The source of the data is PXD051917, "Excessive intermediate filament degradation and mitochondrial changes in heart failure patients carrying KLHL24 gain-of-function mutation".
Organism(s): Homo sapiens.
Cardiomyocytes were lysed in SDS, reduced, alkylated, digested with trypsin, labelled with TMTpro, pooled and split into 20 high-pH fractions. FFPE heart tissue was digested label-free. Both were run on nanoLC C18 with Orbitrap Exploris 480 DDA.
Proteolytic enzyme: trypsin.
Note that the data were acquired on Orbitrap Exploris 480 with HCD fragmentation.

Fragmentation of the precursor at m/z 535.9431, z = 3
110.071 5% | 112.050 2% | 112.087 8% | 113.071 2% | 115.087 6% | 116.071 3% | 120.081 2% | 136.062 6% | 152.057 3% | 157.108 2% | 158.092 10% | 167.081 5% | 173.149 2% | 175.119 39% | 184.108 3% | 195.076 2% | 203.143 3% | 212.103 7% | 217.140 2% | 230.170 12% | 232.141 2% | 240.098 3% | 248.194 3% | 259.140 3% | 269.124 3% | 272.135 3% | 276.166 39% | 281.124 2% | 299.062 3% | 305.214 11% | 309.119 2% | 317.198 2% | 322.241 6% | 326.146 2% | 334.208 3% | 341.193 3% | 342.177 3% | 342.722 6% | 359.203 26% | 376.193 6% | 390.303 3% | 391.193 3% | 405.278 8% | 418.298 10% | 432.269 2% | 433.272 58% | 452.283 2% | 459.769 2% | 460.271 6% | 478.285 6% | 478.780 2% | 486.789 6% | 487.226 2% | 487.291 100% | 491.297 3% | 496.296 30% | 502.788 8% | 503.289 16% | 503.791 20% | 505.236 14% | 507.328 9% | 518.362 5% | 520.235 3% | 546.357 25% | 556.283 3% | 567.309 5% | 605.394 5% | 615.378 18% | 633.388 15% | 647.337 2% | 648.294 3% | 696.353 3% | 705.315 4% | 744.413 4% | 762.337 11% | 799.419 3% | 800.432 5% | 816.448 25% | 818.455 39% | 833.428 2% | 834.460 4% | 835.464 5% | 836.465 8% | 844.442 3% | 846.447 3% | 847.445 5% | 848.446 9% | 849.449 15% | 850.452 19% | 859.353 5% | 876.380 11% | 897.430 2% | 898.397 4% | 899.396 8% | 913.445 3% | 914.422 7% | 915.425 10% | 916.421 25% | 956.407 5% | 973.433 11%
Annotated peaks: 175.12 is y1+, 276.17 is y2+, 391.19 is y3+, 520.24 is y4+, 648.29 is y5+, 705.32 is y6+, 762.34 is y7+, 876.38 is y8+, 973.43 is y9+, 433.27 is b1+, 546.36 is b2+, 633.39 is b3+, 157.11 is y1-H2O+, 158.09 is y1-NH3+, 259.14 is y2-NH3+, 859.35 is y8-NH3+, 956.41 is y9-NH3+, 615.38 is b3-H2O+, 405.28 is a1+, 518.36 is a2+, 605.39 is a3+, 269.12 is int PNG, 326.15 is int PNGG, 112.09 is imm R-NH3, 305.21 is tag ion
Sequence: [TMTpro]-QLSPNGGQEDTR
Est. probability: 0.99
Formula: C59[13C]7H109N19[15N]2O25
Calculated mass: 1604.8079 Da
Precursor error: -0.3 ppm
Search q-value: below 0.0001
Protein match: C-Jun-amino-terminal kinase-interacting protein 3 (MAPK8IP3, Q9UPT6)
Position in protein: 674-685
Observed mass: 1604.807 Da